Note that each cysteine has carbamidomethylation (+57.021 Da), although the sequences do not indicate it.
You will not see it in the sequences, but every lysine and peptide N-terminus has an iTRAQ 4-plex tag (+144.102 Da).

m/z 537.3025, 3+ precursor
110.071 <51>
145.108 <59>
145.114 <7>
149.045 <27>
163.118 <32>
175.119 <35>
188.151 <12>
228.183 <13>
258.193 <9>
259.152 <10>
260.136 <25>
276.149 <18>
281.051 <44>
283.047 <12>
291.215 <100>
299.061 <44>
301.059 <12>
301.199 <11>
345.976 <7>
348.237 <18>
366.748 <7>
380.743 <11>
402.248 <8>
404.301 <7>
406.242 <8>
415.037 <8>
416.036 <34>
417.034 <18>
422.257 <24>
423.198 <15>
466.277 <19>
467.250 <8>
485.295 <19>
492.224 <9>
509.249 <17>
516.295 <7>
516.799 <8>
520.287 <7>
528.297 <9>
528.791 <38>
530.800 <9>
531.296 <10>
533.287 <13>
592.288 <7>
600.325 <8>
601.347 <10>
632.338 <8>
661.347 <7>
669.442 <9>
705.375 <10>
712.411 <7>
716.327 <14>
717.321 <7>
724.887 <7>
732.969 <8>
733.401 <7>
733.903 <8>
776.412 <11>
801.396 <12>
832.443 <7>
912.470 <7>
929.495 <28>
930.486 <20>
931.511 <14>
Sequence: LKTEGNEQMK - firm, 99%
Modified residues: only the fixed ones; Elemental formula: C60[13C]9H120N17[15N]3O21S; Matched intensity: 24%; Bonds covered: 6 of 9; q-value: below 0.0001; Source protein: Small glutamine-rich tetratricopeptide repeat-containing protein alpha (Sgta, Q8BJU0); Protein positions: 95-104; Neutral mass: 1608.886 Da; Order not fixed by the main ion series: K2-E4, G5-N6
Peaks accounted for:
291.215,y1
422.257,y2
258.193,b1
380.743,b4 2+
466.277,b6 2+
530.800,b7 2+
533.287,y3-NH3
661.347,y4-H2O
531.296,precursor-H2O 3+
145.108,intact tag

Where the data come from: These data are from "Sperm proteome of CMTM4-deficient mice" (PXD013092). The sample comes from Mus musculus. Conditions of this sample: material: sperm; itraq mix: Cmtm4 knockout and wild type. Digested with trypsin. Spectra from Q Exactive.